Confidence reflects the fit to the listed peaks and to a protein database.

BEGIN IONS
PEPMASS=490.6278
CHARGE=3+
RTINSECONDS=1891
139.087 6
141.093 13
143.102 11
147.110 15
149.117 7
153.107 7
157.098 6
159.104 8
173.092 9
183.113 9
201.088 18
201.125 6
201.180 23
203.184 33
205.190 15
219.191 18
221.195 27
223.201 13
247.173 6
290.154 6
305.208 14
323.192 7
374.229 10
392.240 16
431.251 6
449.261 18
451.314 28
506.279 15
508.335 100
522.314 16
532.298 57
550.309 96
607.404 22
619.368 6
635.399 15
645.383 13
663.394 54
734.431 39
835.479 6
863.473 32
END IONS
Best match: [iTRAQ8plex]-SGTIAEVGK[iTRAQ8plex]
Confidence: high, 99%
Precursor mass error: -6.5 ppm
Intensity explained: 65%
Cleavages seen: 8 of 8
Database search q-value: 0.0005
Assignments:
* 157.098 = int(VG)
* 305.208 = cleaved tag
* 392.240 = b1
* 431.251 = b2-H2O
* 449.261 = b2
* 451.314 = y1
* 508.335 = y2
* 522.314 = a3
* 532.298 = b3-H2O
* 550.309 = b3
* 607.404 = y3
* 635.399 = a4
* 645.383 = b4-H2O
* 663.394 = b4
* 734.431 = b5
* 835.479 = a6
* 863.473 = b6

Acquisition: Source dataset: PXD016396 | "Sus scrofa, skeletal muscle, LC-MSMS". The sample derives from Sus scrofa domesticus. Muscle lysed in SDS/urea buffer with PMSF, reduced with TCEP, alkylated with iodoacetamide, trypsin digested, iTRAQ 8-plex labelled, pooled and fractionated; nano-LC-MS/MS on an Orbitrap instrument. Experimental condition: run type: fraction series; strain: Duroc x Landrace x Large White crossbred; material: longissimus dorsi skeletal muscle; multiplexed diets: control (1.31% lysine), lysine deficiency (0.83% lysine), lysine rescue, pooled reference; fraction: 10. Protease used: trypsin. Instrument and fragmentation method: Orbitrap Fusion, HCD.